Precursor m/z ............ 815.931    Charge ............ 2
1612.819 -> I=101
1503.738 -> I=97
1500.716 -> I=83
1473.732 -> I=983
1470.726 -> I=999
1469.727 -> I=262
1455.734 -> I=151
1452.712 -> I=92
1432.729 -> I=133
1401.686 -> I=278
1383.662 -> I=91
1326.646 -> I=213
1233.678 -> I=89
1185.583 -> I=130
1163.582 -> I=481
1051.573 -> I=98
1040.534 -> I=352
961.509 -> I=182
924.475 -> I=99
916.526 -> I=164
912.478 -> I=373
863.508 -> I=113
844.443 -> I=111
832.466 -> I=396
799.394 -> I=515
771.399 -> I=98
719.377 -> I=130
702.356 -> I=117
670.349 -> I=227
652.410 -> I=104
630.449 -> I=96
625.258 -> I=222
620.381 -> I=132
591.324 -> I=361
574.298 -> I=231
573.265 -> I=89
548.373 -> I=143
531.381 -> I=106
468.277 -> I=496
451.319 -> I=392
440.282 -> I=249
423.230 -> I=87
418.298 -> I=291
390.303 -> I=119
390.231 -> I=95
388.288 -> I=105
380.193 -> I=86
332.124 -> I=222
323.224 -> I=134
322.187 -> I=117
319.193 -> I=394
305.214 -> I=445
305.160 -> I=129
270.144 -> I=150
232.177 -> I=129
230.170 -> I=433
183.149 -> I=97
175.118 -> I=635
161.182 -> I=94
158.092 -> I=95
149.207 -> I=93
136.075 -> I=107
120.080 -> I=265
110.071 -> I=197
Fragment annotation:
120.080,Imm-F
136.075,Imm-Y
158.092,y1-NH3
175.118,y1
270.144,internal PAT
305.160,y2-NH3
305.214,whole tag
322.187,y2
423.230,y3
440.282,a1
468.277,b1
573.265,internal W(ox)EIQ
574.298,y5-NH3
591.324,y5
670.349,b2
702.356,y6-NH3
719.377,y6
771.399,a3
799.394,b3
832.466,y7
912.478,b4
961.509,y8
1040.534,b5
1163.582,y9
Putative peptide: (tmtpro)-YW(ox)EIQPATFR
Estimated confidence: 90%
Next best: none
Chemical formula: C71[13C]7H112N16[15N]2O20; Calculated monoisotopic mass: 1629.8476 Da; Intensity explained: 44%; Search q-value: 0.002; From protein: Asporin (Aspn, Q99MQ4); Residues whose order the peaks leave open: P6-A7

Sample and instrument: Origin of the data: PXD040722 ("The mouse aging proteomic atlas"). Source organism: Mus musculus. Recorded for this sample: strain: C57BL/6J; genotype: wild type; mixed in run: ages 6, 15, 24 and 30 months. The enzyme used for digestion was trypsin. Acquired on Orbitrap Fusion Lumos.